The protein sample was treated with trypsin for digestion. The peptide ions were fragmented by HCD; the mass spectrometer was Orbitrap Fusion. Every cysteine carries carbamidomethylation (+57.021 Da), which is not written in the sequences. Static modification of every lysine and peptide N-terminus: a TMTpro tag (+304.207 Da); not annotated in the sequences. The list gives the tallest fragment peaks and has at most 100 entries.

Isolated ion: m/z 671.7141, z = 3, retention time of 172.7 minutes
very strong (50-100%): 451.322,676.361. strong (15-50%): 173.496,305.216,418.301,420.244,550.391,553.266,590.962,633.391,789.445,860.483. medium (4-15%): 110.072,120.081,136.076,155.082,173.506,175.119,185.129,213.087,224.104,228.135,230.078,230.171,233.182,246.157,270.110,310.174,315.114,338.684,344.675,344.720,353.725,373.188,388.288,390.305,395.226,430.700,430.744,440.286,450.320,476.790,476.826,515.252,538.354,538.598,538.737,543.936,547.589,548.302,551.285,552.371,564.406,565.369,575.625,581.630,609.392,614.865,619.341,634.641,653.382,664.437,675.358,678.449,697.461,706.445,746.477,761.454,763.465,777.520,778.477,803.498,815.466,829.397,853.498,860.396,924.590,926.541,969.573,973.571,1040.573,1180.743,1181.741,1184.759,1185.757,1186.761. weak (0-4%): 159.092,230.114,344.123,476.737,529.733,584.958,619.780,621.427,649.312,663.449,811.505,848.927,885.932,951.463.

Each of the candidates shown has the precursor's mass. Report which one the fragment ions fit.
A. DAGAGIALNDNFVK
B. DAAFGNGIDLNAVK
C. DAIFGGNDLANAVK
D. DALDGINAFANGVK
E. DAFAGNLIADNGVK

Final answer: A, DAGAGIALNDNFVK. Matched ions (b and y): 12 for A, 4 for B, 4 for C, 3 for D and 3 for E.

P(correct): 0.99
Ions assigned: 451.322: y1 | 550.391: y2 | 697.461: y3 | 811.505: y4 | 1040.573: y6 | 420.244: b1 | 548.302: b3 | 619.341: b4 | 676.361: b5 | 789.445: b6 | 860.483: b7 | 973.571: b8 | 761.454: a6 | 344.123: int NDN | 120.081: imm. F | 305.216: intact tag